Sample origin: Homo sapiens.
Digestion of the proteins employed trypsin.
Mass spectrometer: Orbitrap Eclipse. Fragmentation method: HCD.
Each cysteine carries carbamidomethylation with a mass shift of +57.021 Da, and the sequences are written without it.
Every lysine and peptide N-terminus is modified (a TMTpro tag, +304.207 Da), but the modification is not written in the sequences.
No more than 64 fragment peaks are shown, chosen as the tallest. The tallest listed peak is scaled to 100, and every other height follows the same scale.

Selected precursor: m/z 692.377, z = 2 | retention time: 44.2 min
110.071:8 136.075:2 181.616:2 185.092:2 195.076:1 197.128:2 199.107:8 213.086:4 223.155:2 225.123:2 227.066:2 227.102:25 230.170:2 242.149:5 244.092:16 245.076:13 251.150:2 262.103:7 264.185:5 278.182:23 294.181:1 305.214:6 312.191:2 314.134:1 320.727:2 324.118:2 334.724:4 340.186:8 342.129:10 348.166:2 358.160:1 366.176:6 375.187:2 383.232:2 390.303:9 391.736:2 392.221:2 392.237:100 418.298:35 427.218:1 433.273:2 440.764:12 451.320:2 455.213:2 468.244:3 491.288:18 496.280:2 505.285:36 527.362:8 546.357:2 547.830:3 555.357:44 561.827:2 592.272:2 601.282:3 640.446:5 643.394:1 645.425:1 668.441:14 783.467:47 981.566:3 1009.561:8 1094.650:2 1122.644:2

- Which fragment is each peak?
  262.103 = y2 +QD | 375.187 = y3 +I | 601.282 = y5 +PE | 418.298 = b1 +I | 555.357 = b2 +H | 668.441 = b3 +I | 783.467 = b4 +D | 392.237 = b4(2+) | 440.764 = b5(2+) +P | 1009.561 = b6 +E | 505.285 = b6(2+) | 1122.644 = b7 +I | 561.827 = b7(2+) | 244.092 = y2-18 | 245.076 = y2-17 | 358.160 = y3-17 | 383.232 = b4-18(2+) | 496.280 = b6-18(2+) | 390.303 = a1 | 527.362 = a2 | 640.446 = a3 | 981.566 = a6 | 1094.650 = a7 | 185.092 = internal DP-28 | 199.107 = internal PE-28 | 213.086 = internal DP | 223.155 = internal HI-28 | 227.102 = internal PE | 242.149 = internal IQ | 251.150 = internal HI | 324.118 = internal DPE-18 | 340.186 = internal PEI | 342.129 = internal DPE | 366.176 = internal HID | 455.213 = internal IDPE | 468.244 = internal PEIQ | 110.071 = imm H | 305.214 = tag ion

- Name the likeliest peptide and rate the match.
  IHIDPEIQD
Confidence: 99%